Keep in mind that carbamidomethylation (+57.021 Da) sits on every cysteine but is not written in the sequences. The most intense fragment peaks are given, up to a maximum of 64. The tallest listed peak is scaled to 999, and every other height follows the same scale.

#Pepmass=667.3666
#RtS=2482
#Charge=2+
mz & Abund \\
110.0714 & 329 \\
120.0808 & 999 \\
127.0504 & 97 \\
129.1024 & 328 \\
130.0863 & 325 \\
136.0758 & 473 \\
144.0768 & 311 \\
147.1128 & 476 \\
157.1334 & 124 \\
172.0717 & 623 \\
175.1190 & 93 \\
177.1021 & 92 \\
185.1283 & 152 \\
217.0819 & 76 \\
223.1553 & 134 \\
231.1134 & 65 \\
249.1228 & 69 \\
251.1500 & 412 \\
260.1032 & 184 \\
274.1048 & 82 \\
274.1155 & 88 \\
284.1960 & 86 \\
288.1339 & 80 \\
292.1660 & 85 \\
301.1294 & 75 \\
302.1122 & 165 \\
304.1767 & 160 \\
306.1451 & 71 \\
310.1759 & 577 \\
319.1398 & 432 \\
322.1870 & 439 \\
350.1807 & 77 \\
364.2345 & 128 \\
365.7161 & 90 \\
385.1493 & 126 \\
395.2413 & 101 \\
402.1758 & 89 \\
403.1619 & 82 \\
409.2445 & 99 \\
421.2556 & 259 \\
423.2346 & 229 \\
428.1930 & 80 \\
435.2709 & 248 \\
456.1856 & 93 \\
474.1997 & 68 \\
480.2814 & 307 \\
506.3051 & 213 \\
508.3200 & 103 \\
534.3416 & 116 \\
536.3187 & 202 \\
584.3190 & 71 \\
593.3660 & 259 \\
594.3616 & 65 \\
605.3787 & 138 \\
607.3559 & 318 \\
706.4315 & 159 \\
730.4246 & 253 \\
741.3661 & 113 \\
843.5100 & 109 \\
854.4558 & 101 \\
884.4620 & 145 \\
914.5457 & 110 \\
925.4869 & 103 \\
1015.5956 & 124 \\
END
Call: NGFTALHLAVYK (confidence 99%)
Mods: none | Monoisotopic mass: 1332.7190 Da | Mass error: -0.3 ppm | Observed mass: 1332.719 Da | Residues whose order the peaks leave open: N1-G2
Marked peaks:
110.0714	imm. H
120.0808	imm. F
129.1024	y1-H2O
130.0863	y1-NH3
136.0758	imm. Y
144.0768	a2
147.1128	y1
157.1334	AL-CO internal
172.0717	b2
185.1283	AL internal
223.1553	LH-CO internal
231.1134	FT-H2O internal
249.1228	FT internal
251.1500	LH internal
284.1960	LAV internal
288.1339	GFT-H2O internal
292.1660	y2-H2O
301.1294	b3-H2O
302.1122	b3-NH3
306.1451	GFT internal
310.1759	y2
319.1398	b3
322.1870	ALH internal
364.2345	LHL internal
365.7161	y6++
402.1758	b4-H2O
403.1619	b4-NH3
409.2445	y3
421.2556	HLAV internal
423.2346	TALH internal
435.2709	ALHL internal
474.1997	b5-NH3
480.2814	y4
593.3660	y5
730.4246	y6
741.3661	b7
843.5100	y7
854.4558	b8
914.5457	y8
925.4869	b9
1015.5956	y9

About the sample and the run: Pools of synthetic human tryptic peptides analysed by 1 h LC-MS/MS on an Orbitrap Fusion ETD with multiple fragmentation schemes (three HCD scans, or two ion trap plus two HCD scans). Sample conditions: run type: standard. Which fragmentation method? HCD. Material: synthetic peptides.